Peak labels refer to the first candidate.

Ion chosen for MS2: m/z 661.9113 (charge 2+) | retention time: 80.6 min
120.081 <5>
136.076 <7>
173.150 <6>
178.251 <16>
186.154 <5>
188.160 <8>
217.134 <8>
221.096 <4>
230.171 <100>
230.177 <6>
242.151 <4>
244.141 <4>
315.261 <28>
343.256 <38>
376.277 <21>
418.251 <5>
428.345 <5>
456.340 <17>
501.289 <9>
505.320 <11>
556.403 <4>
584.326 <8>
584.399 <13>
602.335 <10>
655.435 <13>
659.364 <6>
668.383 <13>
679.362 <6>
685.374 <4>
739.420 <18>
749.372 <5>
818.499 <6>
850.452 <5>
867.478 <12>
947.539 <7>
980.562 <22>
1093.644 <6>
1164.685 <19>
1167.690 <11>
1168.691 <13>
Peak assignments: 376.28: y1 +K(+229.16) | 505.32: y2 +E | 668.38: y3 +Y | 739.42: y4 +A | 867.48: y5 +Q | 980.56: y6 +I | 343.26: b1 +(+229.16)-I | 456.34: b2 +I | 584.40: b3 +Q | 655.44: b4 +A | 818.50: b5 +Y | 947.54: b6 +E | 850.45: y5-NH3 | 315.26: a1 | 428.35: a2 | 556.40: a3 | 242.15: internal IQ | 136.08: imm(Y) | 230.17: intact tag
Likeliest peptide: (+229.16)-IIQAYEK(+229.16)
Estimated confidence: high, 99%
Runners-up: none
Molecular formula: C56[13C]8H105N11[15N]2O16
Theoretical neutral mass: 1321.8011 Da
Intensity explained: 68%
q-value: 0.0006
Protein: PhoH-like protein (Dhaf_4280, B8FUL5)
Protein positions: 308-314
Species: Desulfitobacterium hafniense
Observed mass: 1321.808 Da

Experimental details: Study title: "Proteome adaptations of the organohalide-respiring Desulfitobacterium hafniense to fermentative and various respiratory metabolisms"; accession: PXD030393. The specimen is from Desulfitobacterium hafniense DCB-2. Sample conditions: strain: DCB-2; material: cells; extract: OFF-Gel peptide fraction; fraction: 06. Proteins were cut into peptides with trypsin. MS2 spectra: HCD, acquired on Orbitrap Fusion Lumos.